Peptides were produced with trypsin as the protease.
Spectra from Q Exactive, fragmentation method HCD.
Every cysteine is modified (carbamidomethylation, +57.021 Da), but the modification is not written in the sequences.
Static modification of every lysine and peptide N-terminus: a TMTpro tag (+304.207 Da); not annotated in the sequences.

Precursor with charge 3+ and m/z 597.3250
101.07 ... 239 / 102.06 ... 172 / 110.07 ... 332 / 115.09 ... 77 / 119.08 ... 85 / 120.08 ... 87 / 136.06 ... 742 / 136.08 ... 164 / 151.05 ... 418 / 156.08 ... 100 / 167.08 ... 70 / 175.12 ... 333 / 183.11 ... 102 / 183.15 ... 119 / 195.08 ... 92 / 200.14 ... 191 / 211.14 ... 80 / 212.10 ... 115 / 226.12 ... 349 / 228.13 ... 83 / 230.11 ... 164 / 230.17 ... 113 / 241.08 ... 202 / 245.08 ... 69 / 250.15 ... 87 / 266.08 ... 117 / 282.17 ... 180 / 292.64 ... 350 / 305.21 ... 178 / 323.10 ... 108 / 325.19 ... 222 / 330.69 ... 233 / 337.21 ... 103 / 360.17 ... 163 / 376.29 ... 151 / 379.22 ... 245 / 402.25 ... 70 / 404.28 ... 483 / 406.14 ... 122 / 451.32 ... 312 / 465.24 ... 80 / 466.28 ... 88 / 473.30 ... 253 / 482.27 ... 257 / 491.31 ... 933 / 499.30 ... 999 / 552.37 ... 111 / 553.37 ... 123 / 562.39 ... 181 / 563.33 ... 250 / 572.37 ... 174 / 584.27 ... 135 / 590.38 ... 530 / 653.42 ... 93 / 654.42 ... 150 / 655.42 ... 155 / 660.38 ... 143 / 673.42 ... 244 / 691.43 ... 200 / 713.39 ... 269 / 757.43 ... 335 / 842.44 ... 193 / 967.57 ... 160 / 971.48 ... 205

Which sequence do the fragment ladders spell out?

The neutral mass is 1788.953 Da for the 3+ precursor at m/z 597.3250.

From a start of water plus a proton (19.018), the y ions read from the C-terminal end:
y1 175.12: +156.10 = R
y3 402.25: +227.13 = a gap that fits A + R, or L/I + N, or Q + V (order open)
y4 499.30: +97.05 = P
y6 713.39: +214.09 = a gap that fits D + V (order open)
y7 842.44: +129.05 = E
y8 971.48: +129.04 = E
From the last y ion up to MH+: 818.48 = residues left unassigned

The b series is read from the N-terminus and starts from a proton (1.007):
b1 404.28: +403.27 = V with the terminal +304.21
b2 491.31: +87.03 = S
b3 590.38: +99.07 = V
b4 691.43: +101.05 = T

Across the two ladders, b 691.43 to the complement of y 971.48: 128.06 = Q

What the steps support is VSVTQEE<gap 214.09>P<gap 227.13>R; they leave the rest open.

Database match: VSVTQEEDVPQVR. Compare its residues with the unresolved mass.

DV weighs 214.095, for the gap of 214.09.
QV weighs 227.127, for the gap of 227.13.
The whole peptide comes to 1788.954 Da, against 1788.953 measured.

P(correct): 99%
Ion assignments: Imm-Q = 101.07 | Imm-E = 102.06 | y(1) = 175.12 | internal-QV-CO = 200.14 | internal-TQ-H2O = 212.10 | internal-PQ = 226.12 | internal-QV = 228.13 | internal-TQ = 230.11 | internal-ED = 245.08 | y(4)^2 = 250.15 | cleaved tag = 305.21 | internal-VPQ = 325.19 | a(1) = 376.29 | y(3) = 402.25 | b(1) = 404.28 | b(2)-H2O = 473.30 | y(4)-NH3 = 482.27 | b(2) = 491.31 | y(4) = 499.30 | a(3) = 562.39 | b(3)-H2O = 572.37 | b(3) = 590.38 | b(4)-H2O = 673.42 | b(4) = 691.43 | y(6) = 713.39 | y(7) = 842.44 | y(8) = 971.48